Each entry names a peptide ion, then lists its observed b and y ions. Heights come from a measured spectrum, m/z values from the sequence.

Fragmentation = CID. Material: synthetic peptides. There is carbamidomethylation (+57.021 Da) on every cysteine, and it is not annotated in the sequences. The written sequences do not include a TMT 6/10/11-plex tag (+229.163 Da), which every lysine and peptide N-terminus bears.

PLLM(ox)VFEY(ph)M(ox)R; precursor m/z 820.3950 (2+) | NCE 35
322.1544  1% y2
327.2230  6% b1
421.1512  2% y5++
440.3070  44% b2
470.6854  3% y6++
544.2031  6% y7++
553.3911  62% b3
565.1840  37% y3
600.7451  5% y8++
657.2871  8% y9++
694.2266  21% y4
700.4265  37% b4
799.4949  100% b5
841.2950  31% y5
940.3634  35% y6
946.5634  33% b6
1075.6060  60% b7
1087.3988  41% y7
1200.4829  28% y8
1313.5670  6% y9
1318.6356  12% b8
1465.6710  21% b9

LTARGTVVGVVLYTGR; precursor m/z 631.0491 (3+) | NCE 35
232.1404  3% y2
248.6293  5% y4++
333.1881  8% y3
336.2237  14% b4++
343.2543  12% b1
364.7345  5% b5++
415.2583  8% b6++
444.3019  8% b2
464.7925  12% b7++
496.2514  31% y4
514.3267  22% b8++
515.3391  14% b3
531.8190  5% y10++
542.8375  30% b9++
582.3428  8% y11++
592.3716  58% b10++
609.3355  91% y5
610.8535  17% y12++
641.9059  100% b11++
671.4402  3% b4
688.9041  5% y13++
698.4479  94% b12++
708.4039  50% y6
724.4226  8% y14++
728.4617  2% b5
774.9465  42% y15++
779.9796  17% b13++
807.4723  14% y7
829.5093  3% b6
830.5034  14% b14++
859.0141  19% b15++
864.4938  58% y8
928.5778  6% b7
963.5622  23% y9
1027.6461  3% b8
1062.6306  6% y10
1084.6676  6% b9
1163.6783  3% y11
1183.7361  6% b10
1220.6997  12% y12
1282.8044  5% b11

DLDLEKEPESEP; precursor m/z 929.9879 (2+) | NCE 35
345.1971  6% b1
458.2812  2% b2
558.2406  2% y5
573.3082  18% b3
586.8500  3% b6++
587.2955  1% y8++
651.3713  16% b7++
686.3922  3% b4
687.2832  1% y6
699.8976  3% b8++
764.4189  21% b9++
807.9350  14% b10++
815.4348  9% b5
872.4563  100% b11++
1044.5410  5% y7
1172.6927  4% b6
1173.5836  4% y8
1286.6677  11% y9
1301.7354  10% b7
1401.6947  2% y10
1514.7787  3% y11

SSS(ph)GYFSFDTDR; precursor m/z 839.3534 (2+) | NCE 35
317.2022  1% b1
391.1936  6% y3
506.2205  1% y4
628.2541  2% b4
653.2889  1% y5
681.2559  1% y11++
740.3210  4% y6
791.3174  100% b5
887.3893  4% y7
938.3858  2% b6
1050.4528  1% y8
1107.4741  10% y9
1172.4863  1% b8
1287.5132  4% b9
1503.5879  3% b11